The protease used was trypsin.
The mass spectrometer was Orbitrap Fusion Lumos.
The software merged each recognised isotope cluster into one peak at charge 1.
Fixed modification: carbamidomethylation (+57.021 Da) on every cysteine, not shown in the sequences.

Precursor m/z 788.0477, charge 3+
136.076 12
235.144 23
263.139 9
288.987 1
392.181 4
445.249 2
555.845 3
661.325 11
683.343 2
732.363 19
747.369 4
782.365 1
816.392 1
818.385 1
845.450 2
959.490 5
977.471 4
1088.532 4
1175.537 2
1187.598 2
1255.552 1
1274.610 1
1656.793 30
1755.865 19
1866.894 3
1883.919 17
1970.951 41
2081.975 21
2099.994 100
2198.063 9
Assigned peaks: -
ID: unknown
Measured neutral mass: 2361.121 Da